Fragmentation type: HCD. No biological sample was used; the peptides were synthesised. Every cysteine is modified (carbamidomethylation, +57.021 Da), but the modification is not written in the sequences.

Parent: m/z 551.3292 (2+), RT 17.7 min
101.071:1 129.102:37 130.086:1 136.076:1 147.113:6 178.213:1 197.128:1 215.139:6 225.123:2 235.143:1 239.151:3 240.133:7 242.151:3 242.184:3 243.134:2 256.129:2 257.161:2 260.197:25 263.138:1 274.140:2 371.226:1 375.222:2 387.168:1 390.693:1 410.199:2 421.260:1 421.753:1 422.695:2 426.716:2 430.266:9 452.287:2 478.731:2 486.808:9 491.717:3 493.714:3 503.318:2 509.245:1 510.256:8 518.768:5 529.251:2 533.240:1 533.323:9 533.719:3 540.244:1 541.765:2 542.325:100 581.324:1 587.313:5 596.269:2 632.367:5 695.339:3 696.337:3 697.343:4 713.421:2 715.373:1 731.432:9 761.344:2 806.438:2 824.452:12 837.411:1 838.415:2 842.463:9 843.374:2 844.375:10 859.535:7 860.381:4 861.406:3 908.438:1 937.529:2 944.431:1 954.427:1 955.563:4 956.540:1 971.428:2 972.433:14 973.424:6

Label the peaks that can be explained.
147.113 [y1 +K], 260.197 [y2 +L], 375.222 [y3 +D], 503.318 [y4 +K], 632.367 [y5 +E], 731.432 [y6 +V], 430.266 [y7 2+ +K], 486.808 [y8 2+ +I], 243.134 [b2 +EI], 371.226 [b3 +K], 842.463 [b7], 129.102 [y1-H2O], 130.086 [y1-NH3], 242.184 [y2-H2O], 713.421 [y6-H2O], 421.260 [y7-H2O 2+], 421.753 [y7-NH3 2+], 225.123 [b2-H2O], 452.287 [b4-H2O], 581.324 [b5-H2O], 824.452 [b7-H2O], 937.529 [b8-H2O], 215.139 [a2], 542.325 [parent-H2O 2+]

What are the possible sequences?
EIKVEKDLK
P(correct): 99%

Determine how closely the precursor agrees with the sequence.
Theory gives m/z 551.3293; the error is then -0.3 ppm.

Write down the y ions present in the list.
y1, y2, y3, y4, y5, y6, y7 and y8.